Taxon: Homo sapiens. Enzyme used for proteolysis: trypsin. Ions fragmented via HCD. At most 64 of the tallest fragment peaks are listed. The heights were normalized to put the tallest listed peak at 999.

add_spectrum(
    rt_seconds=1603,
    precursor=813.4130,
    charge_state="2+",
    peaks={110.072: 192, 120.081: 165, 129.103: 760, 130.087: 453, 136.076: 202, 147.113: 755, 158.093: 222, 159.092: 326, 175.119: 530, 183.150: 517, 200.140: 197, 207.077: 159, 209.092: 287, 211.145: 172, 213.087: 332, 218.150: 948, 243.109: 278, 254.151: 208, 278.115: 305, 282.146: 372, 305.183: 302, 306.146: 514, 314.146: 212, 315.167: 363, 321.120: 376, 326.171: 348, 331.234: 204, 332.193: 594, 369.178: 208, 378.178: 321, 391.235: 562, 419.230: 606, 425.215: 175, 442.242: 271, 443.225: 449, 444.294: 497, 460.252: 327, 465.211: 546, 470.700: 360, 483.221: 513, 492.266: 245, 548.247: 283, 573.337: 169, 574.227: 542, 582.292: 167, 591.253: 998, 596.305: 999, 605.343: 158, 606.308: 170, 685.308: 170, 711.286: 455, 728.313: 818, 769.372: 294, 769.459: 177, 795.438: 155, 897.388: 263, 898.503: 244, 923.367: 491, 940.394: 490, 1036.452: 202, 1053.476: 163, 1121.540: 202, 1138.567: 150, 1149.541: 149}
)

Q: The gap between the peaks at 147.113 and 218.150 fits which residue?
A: That is a gap of 71.037, so it matches alanine (A) (residue mass 71.037).

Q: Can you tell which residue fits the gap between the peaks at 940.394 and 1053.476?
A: Spacing 113.082 -> leucine or isoleucine (L/I), residue mass 113.084.

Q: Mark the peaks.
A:
147.113,y1
218.150,y2
332.193,y3
460.252,y4
573.337,y5
898.503,y8
591.253,b4
728.313,b5
940.394,b7
470.700,b7^2
1053.476,b8
129.103,y1-H2O
130.087,y1-NH3
200.140,y2-H2O
315.167,y3-NH3
442.242,y4-H2O
443.225,y4-NH3
574.227,b4-NH3
711.286,b5-NH3
923.367,b7-NH3
1036.452,b8-NH3
1149.541,b9-NH3
213.087,internal PD
243.109,internal QN
314.146,internal QNA
326.171,internal PDL
110.072,imm(H)
120.081,imm(F)

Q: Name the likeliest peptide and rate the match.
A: (carb)-FREDHPDLIQNAK, probability 0.99

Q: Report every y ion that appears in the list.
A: y1, y2, y3, y4, y5 and y8.